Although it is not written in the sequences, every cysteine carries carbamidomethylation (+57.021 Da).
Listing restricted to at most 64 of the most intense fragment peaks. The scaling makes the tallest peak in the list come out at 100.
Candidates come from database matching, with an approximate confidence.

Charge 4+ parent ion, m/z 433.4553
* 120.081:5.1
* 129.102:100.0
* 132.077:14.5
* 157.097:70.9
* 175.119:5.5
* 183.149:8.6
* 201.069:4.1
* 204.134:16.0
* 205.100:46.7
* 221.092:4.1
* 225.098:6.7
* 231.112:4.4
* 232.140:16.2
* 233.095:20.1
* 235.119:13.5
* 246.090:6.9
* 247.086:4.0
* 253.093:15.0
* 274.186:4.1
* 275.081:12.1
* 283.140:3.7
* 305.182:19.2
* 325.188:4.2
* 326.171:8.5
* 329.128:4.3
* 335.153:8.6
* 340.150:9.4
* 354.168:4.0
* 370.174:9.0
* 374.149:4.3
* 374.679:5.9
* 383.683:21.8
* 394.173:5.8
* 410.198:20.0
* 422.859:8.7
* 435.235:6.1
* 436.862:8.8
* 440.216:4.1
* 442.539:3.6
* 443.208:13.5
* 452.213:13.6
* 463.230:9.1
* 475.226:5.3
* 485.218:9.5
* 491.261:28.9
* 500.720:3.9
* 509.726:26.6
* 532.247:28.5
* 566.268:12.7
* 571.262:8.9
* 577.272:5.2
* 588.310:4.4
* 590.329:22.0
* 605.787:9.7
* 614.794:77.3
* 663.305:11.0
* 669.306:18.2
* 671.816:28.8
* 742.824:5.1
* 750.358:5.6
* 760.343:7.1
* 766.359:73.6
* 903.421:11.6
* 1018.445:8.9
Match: GVTMNPIDHPHGGGEGR [almost certain]
PTMs: none; Elemental formula: C71H111N25O24S; Precursor mass error: -1.9 ppm; Matched intensity: 76%; Backbone bonds with an ion: 12 of 16; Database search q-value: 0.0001; Order taken from the database: G1-V2, T3-M4, G13-E15
Fragment annotation:
* 120.081:5.1 none
* 129.102:100.0 a(2)
* 132.077:14.5 none
* 157.097:70.9 b(2)
* 175.119:5.5 y(1)
* 183.149:8.6 none
* 201.069:4.1 none
* 204.134:16.0 none
* 205.100:46.7 internal TM-CO
* 221.092:4.1 none
* 225.098:6.7 internal DH-CO
* 231.112:4.4 none
* 232.140:16.2 y(2)
* 233.095:20.1 internal TM
* 235.119:13.5 internal HP
* 246.090:6.9 internal MN
* 247.086:4.0 none
* 253.093:15.0 internal DH
* 274.186:4.1 none
* 275.081:12.1 none
* 283.140:3.7 none
* 305.182:19.2 none
* 325.188:4.2 internal NPI
* 326.171:8.5 internal PID
* 329.128:4.3 none
* 335.153:8.6 y(7)²⁺
* 340.150:9.4 y(10)³⁺
* 354.168:4.0 none
* 370.174:9.0 none
* 374.149:4.3 none
* 374.679:5.9 y(8)-H2O²⁺
* 383.683:21.8 y(8)²⁺
* 394.173:5.8 none
* 410.198:20.0 y(12)³⁺
* 422.859:8.7 none
* 435.235:6.1 none
* 436.862:8.8 none
* 440.216:4.1 internal NPID
* 442.539:3.6 none
* 443.208:13.5 y(9)-H2O²⁺
* 452.213:13.6 y(9)²⁺
* 463.230:9.1 internal PIDH
* 475.226:5.3 y(5)
* 485.218:9.5 b(5)-H2O
* 491.261:28.9 none
* 500.720:3.9 y(10)-H2O²⁺
* 509.726:26.6 y(10)²⁺
* 532.247:28.5 y(6)
* 566.268:12.7 y(11)²⁺
* 571.262:8.9 none
* 577.272:5.2 none
* 588.310:4.4 none
* 590.329:22.0 none
* 605.787:9.7 y(12)-H2O²⁺
* 614.794:77.3 y(12)²⁺
* 663.305:11.0 y(13)-NH3²⁺
* 669.306:18.2 y(7)
* 671.816:28.8 y(13)²⁺
* 742.824:5.1 none
* 750.358:5.6 none
* 760.343:7.1 none
* 766.359:73.6 y(8)
* 903.421:11.6 y(9)
* 1018.445:8.9 y(10)

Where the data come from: Source species: Methylocystis hydrogenophila. Sample details: strain: SC2; material: cells. The protease used was trypsin. Note that the instrument was Q Exactive.